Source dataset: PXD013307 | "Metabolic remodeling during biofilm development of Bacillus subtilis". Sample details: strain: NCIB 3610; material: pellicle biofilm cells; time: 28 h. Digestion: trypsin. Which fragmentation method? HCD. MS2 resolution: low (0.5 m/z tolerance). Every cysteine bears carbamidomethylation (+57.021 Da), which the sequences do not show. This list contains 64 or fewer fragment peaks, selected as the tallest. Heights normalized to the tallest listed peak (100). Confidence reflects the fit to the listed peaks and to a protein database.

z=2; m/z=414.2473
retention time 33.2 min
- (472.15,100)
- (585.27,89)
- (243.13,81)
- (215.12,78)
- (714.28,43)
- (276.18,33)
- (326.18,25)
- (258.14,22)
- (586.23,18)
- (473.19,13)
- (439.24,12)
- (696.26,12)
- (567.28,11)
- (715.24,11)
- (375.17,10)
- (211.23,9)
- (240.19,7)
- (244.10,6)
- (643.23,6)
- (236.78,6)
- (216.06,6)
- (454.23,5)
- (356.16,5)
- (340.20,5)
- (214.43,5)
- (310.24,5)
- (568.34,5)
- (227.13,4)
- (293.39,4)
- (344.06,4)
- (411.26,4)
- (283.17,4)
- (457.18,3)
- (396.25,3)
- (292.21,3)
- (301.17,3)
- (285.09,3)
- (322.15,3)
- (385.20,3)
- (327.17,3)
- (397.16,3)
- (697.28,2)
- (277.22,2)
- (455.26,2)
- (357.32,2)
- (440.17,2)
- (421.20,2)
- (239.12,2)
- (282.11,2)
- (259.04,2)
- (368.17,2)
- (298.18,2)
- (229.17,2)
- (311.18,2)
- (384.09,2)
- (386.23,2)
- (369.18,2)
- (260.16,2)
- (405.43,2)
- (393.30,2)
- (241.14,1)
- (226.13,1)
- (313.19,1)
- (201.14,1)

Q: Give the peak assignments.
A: y2 +EK (276.18); y3 +V (375.17); y4 +P (472.15); y5 +L (585.27); y6 +E (714.28); b2 +LE (243.13); b3 +L (356.16); y2-18 (258.14); y4-18 (454.23); y5-18 (567.28); y6-18 (696.26); a2 (215.12); y4 M+1 (473.19); y5 M+1 (586.23); y6 M+1 (715.24)

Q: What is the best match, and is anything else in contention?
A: {"LELPVEK": 0.99}

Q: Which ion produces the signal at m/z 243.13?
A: The peak at m/z 243.13 belongs to b2, i.e. the first 2 residues (LE), charge 1+.